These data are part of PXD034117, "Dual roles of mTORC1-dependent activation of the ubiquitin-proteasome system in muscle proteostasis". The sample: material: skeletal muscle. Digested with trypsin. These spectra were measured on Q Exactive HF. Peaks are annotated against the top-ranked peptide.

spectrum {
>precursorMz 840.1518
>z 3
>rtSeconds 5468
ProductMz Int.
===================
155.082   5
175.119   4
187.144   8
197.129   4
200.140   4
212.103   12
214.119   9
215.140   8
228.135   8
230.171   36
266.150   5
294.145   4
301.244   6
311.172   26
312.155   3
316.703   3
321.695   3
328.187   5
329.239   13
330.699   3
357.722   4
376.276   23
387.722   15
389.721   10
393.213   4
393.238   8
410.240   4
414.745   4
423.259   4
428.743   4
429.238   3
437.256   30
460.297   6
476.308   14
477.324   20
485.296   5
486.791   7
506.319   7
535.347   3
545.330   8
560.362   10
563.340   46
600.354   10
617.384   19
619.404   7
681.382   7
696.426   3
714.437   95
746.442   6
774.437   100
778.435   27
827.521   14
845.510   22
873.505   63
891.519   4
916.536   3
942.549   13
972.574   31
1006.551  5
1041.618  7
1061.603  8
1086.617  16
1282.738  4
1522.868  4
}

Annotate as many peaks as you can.
155.082 is int. PG, 187.144 is int. LT-CO, 197.129 is int. LT-H2O, 200.140 is int. NL-CO, 212.103 is int. PN, 214.119 is int. NV, 215.140 is int. LT, 228.135 is int. NL, 230.171 is tag ion, 301.244 is a1, 311.172 is int. PNV, 328.187 is int. LVD, 329.239 is b1, 357.722 is y5-CH4SO^2, 376.276 is y1, 389.721 is y5^2, 410.240 is int. PNVV, 429.238 is int. TLVD, 437.256 is y6-H2O^2, 460.297 is y2-NH3, 476.308 is b2, 477.324 is y2, 535.347 is a3, 545.330 is b3-H2O, 560.362 is y3-CH4SO, 563.340 is b3, 617.384 is y4-CH4SO, 681.382 is y4, 714.437 is y5-CH4SO, 746.442 is a5, 774.437 is b5, 778.435 is y5, 827.521 is y6-CH4SO, 845.510 is a6, 873.505 is b6, 891.519 is y6, 942.549 is y7-CH4SO, 972.574 is b7, 1006.551 is y7, 1041.618 is y8-CH4SO, 1086.617 is b8, 1282.738 is b10-H2O

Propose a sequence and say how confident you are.
(+229.16)-VFSPNVVNLTLVDLPGM(+15.99)TK(+229.16)
Estimated confidence: 0.99
Runners-up: none close

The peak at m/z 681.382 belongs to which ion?
m/z 681.382 is y4: the last 4 residues (GMTK), charge 1+.

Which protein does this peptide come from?
Dynamin-1-like protein (Dnm1l, Q8K1M6), residues 134 to 152.

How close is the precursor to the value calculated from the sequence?
Error +2.1 ppm vs. calculated m/z 840.1500.